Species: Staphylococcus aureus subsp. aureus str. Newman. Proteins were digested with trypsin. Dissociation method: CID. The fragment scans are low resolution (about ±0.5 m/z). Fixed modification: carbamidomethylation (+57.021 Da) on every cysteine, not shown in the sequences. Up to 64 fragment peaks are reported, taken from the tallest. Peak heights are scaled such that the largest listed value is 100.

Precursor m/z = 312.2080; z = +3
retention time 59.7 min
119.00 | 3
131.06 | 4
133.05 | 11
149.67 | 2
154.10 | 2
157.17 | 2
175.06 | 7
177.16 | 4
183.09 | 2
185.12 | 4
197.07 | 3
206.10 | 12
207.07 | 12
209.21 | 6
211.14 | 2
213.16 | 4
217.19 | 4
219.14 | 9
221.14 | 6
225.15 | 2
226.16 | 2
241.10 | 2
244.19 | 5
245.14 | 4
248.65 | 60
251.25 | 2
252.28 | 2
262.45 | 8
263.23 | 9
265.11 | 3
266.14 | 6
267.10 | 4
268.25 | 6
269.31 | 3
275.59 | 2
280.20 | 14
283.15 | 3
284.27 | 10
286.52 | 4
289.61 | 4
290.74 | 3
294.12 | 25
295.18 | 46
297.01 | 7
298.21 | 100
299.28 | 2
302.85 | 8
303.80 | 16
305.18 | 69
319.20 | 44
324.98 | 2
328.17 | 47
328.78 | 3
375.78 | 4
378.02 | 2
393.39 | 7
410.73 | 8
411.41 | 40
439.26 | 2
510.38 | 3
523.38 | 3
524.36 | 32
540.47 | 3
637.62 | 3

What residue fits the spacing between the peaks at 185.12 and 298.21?
The difference is 113.09, which corresponds to leucine or isoleucine (L/I), residue mass 113.08.

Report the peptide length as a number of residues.
7 residues long.

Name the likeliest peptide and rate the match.
LR[+10.0083]PFLLR[+10.0083]
P(correct): 90%

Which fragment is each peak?
y1 185.12, y3++ 206.10, a2 252.28, b4++ or b2-H2O 262.45, b2 or y2-H2O 280.20, y2 298.21, b5++ 319.20, y5++ 328.17, y3 or y6++ 411.41, b4 524.36

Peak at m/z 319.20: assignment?
m/z 319.20 = b5++; the first 5 residues (LRPFL), charge 2+.

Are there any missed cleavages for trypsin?
No missed cleavages.

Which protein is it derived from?
Uncharacterized protein (NWMN_0807, A0A0H3K7R0), residues 19 to 25.

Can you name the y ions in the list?
y1, y2, y3 and y5.